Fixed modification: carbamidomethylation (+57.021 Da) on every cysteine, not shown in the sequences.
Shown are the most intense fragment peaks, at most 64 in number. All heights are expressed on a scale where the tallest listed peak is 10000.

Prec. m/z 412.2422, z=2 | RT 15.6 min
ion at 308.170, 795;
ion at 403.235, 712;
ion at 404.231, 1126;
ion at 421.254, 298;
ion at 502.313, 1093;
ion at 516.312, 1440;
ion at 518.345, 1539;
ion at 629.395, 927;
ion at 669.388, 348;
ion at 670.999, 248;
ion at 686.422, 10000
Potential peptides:
- HGLIVER: 0.99
Modified residues: none
Error: -1.6 ppm
Intensity explained: 80%
Precursor neutral mass: 822.470 Da
Specificity: one end was not made by the enzyme
Residues whose order the peaks leave open: V5-R7
Ions assigned: y4 516.312 | y5 629.395 | y6 686.422 | b3 308.170 | b4 421.254 | y6-NH3 669.388 | b5-H2O 502.313

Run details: Species sampled: Flavobacterium johnsoniae. The study asks what the TamA-like lipoprotein TamL does in the Bacteroidota Flavobacterium johnsoniae, using an IPTG-controlled TamL depletion strain. Cells were grown with IPTG (TamL expressed) or without it (TamL depleted), and outer membrane fractions and outer membrane vesicles were compared by label-free proteomics, with lipidomics and pull-downs as further analyses. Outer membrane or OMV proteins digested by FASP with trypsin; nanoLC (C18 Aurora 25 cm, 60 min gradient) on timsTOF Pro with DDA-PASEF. Recorded for this sample: medium: CYE medium. The digest was prepared with trypsin. Which instrument? timsTOF Pro.